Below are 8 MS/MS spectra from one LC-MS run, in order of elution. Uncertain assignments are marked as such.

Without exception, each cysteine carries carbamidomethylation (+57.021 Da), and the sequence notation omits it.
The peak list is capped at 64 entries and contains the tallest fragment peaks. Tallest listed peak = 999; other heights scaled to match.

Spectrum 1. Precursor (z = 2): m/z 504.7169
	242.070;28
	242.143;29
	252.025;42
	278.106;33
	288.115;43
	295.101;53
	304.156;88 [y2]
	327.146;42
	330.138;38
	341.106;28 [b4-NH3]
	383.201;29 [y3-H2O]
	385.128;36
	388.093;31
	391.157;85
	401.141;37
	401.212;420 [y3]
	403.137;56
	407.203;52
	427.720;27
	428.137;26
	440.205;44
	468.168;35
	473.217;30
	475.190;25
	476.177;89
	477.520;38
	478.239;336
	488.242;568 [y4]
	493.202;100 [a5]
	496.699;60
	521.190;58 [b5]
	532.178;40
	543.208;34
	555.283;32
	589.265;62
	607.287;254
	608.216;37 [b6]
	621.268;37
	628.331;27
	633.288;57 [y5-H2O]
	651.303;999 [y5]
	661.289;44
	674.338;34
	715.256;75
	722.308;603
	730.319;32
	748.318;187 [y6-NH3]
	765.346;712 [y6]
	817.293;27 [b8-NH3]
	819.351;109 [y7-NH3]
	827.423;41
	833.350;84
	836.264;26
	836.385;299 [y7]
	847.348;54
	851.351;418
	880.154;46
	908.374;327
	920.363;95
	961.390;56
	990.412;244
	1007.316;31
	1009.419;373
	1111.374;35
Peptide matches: {"GDANYSPER": "confident, 99%"}
Modified residues: none | Theoretical neutral mass: 1007.4308 Da | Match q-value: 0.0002 | Neutral mass: 1007.419 Da

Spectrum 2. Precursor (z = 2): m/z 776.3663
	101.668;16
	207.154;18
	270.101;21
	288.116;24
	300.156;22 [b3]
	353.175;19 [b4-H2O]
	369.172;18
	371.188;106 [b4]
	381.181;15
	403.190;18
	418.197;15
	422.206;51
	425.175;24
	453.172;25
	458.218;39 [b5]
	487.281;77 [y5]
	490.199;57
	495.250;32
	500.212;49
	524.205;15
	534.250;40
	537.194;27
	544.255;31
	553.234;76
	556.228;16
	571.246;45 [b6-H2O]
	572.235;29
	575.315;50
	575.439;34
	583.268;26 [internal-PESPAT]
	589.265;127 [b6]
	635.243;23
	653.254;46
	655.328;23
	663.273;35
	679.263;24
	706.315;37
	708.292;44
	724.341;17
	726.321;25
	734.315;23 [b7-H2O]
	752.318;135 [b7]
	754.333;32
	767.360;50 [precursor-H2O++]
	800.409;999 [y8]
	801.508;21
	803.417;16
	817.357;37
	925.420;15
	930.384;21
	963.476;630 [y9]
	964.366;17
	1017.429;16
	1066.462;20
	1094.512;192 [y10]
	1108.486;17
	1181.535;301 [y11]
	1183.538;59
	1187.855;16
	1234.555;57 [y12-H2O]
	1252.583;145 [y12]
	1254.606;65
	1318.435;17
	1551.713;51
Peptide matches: {"EAVASMYPESPATAK": "probable, 90%"}
Modified residues: none | Theoretical neutral mass: 1550.7287 Da | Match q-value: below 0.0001 | Neutral mass: 1550.718 Da

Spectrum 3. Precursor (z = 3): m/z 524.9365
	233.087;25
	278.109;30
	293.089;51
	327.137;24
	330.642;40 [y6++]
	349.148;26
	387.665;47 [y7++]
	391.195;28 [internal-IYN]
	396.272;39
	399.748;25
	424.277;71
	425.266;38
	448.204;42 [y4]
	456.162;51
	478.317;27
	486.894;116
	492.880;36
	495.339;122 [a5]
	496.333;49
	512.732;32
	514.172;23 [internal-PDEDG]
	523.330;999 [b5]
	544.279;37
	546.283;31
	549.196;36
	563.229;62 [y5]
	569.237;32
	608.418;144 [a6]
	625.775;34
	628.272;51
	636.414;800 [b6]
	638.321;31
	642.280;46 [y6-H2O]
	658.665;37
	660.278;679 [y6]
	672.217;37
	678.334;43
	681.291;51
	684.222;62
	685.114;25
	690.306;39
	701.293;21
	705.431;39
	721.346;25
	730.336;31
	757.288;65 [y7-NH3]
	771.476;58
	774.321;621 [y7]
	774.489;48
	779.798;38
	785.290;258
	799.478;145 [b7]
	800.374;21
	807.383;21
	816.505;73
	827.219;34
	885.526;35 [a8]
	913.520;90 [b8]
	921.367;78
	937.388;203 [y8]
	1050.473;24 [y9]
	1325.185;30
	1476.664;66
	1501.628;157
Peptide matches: {"RGPLVIYNPDEDGK": "probable, 90%"}
Modified residues: none | Theoretical neutral mass: 1571.7944 Da | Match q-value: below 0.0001 | Neutral mass: 1571.788 Da

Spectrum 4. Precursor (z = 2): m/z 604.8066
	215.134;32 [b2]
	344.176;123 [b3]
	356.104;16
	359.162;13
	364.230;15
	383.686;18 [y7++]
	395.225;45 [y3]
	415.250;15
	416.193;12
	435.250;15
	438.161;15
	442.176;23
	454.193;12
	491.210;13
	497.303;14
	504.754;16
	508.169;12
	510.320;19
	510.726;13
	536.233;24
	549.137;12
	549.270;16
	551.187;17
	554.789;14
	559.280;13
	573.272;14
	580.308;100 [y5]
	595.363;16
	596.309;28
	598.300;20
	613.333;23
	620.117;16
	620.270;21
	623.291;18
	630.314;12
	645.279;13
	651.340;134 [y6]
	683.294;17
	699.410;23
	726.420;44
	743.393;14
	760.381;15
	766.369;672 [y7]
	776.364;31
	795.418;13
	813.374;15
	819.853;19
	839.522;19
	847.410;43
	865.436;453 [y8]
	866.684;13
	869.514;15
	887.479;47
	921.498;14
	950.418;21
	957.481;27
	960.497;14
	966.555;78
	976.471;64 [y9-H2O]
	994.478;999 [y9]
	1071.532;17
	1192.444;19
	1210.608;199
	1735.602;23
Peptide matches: {"TLEVDAGQTFK": "confident, 99%"}
Modified residues: none | Theoretical neutral mass: 1207.6085 Da | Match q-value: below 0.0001 | Neutral mass: 1207.599 Da

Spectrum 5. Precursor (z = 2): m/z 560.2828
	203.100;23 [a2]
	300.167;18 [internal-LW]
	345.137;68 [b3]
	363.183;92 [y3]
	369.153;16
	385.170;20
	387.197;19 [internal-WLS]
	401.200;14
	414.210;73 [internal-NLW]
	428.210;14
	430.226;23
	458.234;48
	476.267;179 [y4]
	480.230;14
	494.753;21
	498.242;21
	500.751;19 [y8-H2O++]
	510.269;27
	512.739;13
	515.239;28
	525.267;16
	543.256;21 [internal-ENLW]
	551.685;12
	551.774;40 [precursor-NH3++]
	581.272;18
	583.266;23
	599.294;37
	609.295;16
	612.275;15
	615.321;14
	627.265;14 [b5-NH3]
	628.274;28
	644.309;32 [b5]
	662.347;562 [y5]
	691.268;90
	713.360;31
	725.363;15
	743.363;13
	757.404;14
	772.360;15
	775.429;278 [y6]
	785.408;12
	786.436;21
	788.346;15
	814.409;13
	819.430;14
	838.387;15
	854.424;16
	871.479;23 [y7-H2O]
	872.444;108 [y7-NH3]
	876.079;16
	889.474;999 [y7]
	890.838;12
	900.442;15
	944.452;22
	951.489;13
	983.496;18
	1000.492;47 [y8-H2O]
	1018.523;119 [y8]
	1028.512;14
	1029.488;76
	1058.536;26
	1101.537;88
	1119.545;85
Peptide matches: {"TENLWLSEK": "confident, 99%"}
Modified residues: none | Theoretical neutral mass: 1118.5608 Da | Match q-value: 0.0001 | Neutral mass: 1118.551 Da

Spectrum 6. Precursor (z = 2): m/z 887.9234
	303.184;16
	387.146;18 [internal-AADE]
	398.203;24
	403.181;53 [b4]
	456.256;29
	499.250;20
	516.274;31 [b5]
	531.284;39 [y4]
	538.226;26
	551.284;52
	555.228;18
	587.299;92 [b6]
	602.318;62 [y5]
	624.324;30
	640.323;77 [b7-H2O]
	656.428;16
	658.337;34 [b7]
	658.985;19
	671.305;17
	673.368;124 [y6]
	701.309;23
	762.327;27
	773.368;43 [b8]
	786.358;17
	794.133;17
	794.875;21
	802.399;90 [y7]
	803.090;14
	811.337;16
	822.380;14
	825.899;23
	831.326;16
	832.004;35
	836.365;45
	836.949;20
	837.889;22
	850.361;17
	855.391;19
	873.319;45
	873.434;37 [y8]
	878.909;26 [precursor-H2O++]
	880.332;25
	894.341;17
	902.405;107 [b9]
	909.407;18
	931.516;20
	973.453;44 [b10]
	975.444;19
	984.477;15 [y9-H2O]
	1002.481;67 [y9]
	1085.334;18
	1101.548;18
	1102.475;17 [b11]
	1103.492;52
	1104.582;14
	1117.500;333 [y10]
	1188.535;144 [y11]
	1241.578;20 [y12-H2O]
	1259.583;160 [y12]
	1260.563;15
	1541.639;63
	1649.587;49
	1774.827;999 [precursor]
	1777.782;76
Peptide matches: {"TTAELAADEAEAADIQR": "confident, 99%"}
Modified residues: none | Theoretical neutral mass: 1773.8381 Da | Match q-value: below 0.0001 | Neutral mass: 1773.832 Da

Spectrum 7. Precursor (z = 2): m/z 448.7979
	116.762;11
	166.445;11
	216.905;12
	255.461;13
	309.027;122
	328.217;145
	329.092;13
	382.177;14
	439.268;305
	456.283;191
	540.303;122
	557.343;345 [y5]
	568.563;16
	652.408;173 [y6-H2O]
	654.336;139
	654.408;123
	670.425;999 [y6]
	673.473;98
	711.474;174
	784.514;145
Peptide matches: {"LLLPTAIR": "probable, 90%"}
Modified residues: none | Theoretical neutral mass: 895.5855 Da | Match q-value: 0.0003 | Neutral mass: 895.581 Da

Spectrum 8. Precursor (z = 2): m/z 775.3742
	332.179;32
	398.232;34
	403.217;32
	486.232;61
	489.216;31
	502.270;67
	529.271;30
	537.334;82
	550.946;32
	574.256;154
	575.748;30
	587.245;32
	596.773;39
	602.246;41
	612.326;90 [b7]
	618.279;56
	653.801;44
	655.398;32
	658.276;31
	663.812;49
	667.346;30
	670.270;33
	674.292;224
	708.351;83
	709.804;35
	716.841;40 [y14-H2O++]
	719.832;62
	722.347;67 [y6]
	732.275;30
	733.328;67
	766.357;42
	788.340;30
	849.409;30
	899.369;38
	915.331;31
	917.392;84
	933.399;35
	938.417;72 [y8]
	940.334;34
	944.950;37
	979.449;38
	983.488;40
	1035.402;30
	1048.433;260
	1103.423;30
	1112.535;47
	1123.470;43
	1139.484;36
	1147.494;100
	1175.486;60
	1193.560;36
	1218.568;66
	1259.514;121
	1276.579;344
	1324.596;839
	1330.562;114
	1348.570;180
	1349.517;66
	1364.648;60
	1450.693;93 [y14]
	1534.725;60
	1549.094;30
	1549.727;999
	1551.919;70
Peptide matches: {"VGGLGLDTDTVMSER": "possible, 60%", "something else": "possible, 40%"}
Neutral mass: 1548.734 Da

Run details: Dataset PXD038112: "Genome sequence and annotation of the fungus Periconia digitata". Material from Periconia digitata was analysed. Digested with trypsin. Source instrument: timsTOF Pro.